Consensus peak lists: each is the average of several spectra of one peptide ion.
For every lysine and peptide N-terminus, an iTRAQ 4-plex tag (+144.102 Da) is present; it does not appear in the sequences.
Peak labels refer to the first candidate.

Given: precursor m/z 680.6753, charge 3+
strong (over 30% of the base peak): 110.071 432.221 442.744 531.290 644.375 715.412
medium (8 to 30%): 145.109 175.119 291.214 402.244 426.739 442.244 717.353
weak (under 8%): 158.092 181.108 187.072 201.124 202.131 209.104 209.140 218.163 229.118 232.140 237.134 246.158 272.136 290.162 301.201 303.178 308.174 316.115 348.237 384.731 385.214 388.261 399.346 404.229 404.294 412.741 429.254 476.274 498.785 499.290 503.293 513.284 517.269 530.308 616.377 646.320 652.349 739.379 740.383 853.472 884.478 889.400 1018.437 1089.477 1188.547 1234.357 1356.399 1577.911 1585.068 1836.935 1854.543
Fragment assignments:
| m/z | ion |
|---|---|
| 175.119 | y1 +R |
| 402.244 | y3 +IN |
| 517.269 | y4 +D |
| 646.320 | y5 +E |
| 717.353 | y6 +A |
| 889.400 | y8 +GD |
| 1018.437 | y9 +E |
| 1089.477 | y10 +A |
| 1188.547 | y11 +V |
| 246.158 | b1 +T |
| 303.178 | b2 +G |
| 432.221 | b3 +E |
| 531.290 | b4 +V |
| 644.375 | b5 +I |
| 715.412 | b6 +A |
| 426.739 | b7²⁺ +H |
| 476.274 | b8²⁺ +V |
| 158.092 | y1-NH3 |
| 272.136 | y2-NH3 |
| 385.214 | y3-NH3 |
| 513.284 | b4-H2O |
| 218.163 | a1 |
| 404.229 | a3 |
| 503.293 | a4 |
| 616.377 | a5 |
| 181.108 | int. AH-CO |
| 187.072 | int. GE |
| 201.124 | int. EV-CO |
| 209.104 | int. AH |
| 209.140 | int. HV-CO |
| 229.118 | int. EV |
| 237.134 | int. HV |
| 308.174 | int. AHV |
| 316.115 | int. DAE |
| 110.071 | imm. H |
| 145.109 | intact tag |
Suggested sequence: TGEVIAHVAEGDAEDINR
Reliability: 0.99
Could also be: n/a
Modifications: only the fixed ones
Chemical formula: C82[13C]3H138N25[15N]O32
Share of listed intensity explained: 74%
Bond coverage: 15 of 17
From protein: Aldehyde dehydrogenase family 2 member B4, mitochondrial (ALDH2B4, Q9SU63)
Position in protein: 82-99
Organism: Arabidopsis thaliana

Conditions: In terms of species, the sample is from Arabidopsis thaliana. Fragmented by HCD.